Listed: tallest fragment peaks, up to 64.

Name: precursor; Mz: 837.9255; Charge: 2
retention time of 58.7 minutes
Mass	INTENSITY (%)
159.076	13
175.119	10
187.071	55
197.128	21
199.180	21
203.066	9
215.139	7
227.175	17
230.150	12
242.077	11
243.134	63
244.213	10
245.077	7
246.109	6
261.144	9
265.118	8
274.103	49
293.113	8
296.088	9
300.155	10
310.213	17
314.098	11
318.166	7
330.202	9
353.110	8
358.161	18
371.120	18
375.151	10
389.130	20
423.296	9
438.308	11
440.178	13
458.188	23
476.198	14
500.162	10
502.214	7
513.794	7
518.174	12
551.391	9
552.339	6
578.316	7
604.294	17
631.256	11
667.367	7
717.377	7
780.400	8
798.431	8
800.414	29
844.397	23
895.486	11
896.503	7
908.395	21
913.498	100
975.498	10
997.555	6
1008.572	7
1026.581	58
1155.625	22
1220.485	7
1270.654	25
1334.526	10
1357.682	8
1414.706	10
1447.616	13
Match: SGETTKPVIIEDSGEL, 99%
Chemical formula: C71H119N17O29 | Precursor error: +0.3 ppm | Intensity explained: 73% | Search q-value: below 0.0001 | Protein's organism: Entamoeba histolytica
Fragment matches:
159.08 → internal GE-28
187.07 → internal GE
197.13 → internal PV
199.18 → internal II-28
203.07 → internal DS
227.18 → internal II
230.15 → internal TK
243.13 → y2-18
245.08 → internal ED
246.11 → a3
261.14 → y2
274.10 → b3
300.16 → y3-18
310.21 → internal PVI
318.17 → y3
358.16 → internal IED
375.15 → b4
389.13 → internal EDSG
423.30 → internal PVII
438.31 → internal KPVI
458.19 → b5-18
476.20 → b5
502.21 → y5-18
513.79 → b10(2+)
552.34 → internal PVIIE
578.32 → b11(2+)
604.29 → b6
631.26 → y6-18
667.37 → internal PVIIED
800.41 → b8
895.49 → b9-18
913.50 → b9
1008.57 → b10-18
1026.58 → b10
1155.63 → b11
1270.65 → b12
1357.68 → b13
1414.71 → b14

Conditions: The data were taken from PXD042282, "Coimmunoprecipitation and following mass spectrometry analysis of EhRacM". The sample derives from Entamoeba histolytica HM-1:IMSS. The study asks which proteins bind the Rho small GTPase EhRacM, a negative regulator of macropinocytosis in Entamoeba histolytica. HA-tagged EhRacM and an empty HA vector (mock) were expressed in trophozoites, crosslinked, and immunoprecipitated with anti-HA. Three independent co-IP pairs were analysed by shotgun proteomics. Sample conditions: strain: HM-1:IMSS; material: trophozoites; genotype: empty vector (pEhEx-HA mock); treatment: DSP crosslinking; medium: BIS medium; extract: anti-HA co-immunoprecipitation eluate. The protein sample was treated with trypsin for digestion. MS/MS acquired on Orbitrap Fusion Lumos.